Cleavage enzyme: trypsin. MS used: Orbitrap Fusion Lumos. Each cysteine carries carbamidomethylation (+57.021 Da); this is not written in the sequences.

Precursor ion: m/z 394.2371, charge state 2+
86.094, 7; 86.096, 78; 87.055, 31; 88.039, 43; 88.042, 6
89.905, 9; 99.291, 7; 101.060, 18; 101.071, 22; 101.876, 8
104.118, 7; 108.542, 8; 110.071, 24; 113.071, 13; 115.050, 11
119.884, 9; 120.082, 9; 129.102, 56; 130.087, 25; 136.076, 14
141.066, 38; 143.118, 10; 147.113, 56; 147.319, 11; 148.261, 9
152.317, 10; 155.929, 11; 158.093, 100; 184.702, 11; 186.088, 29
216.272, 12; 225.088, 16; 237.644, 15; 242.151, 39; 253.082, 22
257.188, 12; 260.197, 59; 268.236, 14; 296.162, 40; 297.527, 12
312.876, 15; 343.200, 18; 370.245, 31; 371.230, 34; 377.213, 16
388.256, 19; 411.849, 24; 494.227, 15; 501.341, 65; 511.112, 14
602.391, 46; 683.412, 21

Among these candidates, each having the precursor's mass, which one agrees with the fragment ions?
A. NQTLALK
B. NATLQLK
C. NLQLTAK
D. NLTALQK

Choice B, NATLQLK. Counting the matched b and y ions gives 2 for A, 6 for B, 1 for C and 2 for D.

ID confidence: 99%
Explained peaks:
- imm L/I, 86.096
- a(1), 87.055
- imm Q, 101.071
- y(1)-H2O, 129.102
- y(1)-NH3, 130.087
- y(1), 147.113
- a(2), 158.093
- b(2), 186.088
- internal LQ, 242.151
- y(2), 260.197
- internal TLQ, 343.200
- y(3)-H2O, 370.245
- y(3)-NH3, 371.230
- y(3), 388.256
- y(4), 501.341
- y(5), 602.391